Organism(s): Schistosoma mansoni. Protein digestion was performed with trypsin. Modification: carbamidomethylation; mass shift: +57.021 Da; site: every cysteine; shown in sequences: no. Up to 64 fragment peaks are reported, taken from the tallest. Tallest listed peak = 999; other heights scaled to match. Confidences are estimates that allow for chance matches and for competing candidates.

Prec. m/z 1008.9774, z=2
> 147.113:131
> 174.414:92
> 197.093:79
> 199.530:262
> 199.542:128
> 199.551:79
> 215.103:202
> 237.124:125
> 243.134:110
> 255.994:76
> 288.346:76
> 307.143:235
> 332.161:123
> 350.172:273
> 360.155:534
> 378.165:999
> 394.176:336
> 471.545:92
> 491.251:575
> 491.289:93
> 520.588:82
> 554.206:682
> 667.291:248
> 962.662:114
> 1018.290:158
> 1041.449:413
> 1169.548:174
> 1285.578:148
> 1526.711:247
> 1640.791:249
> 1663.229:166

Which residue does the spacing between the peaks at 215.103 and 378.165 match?
The difference is 163.062, which corresponds to tyrosine (Y), residue mass 163.063.

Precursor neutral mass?
M = (m/z − 1.00728) × 2 = 2015.940 Da.

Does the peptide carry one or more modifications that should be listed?
Modified: yes (acetylation on the N-terminus).

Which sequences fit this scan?
* (ac)-ATYLELDKCTLLCSCK (high, 99%)

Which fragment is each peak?
147.113 is y1+ | 197.093 is b2-H2O+ | 215.103 is b2+ | 243.134 is LE internal | 307.143 is y2+ | 350.172 is a3+ | 360.155 is b3-H2O+ | 378.165 is b3+ | 394.176 is y3+ | 491.251 is b4+ | 554.206 is y4+ | 667.291 is y5+ | 1041.449 is y8+ | 1169.548 is y9+ | 1526.711 is y12+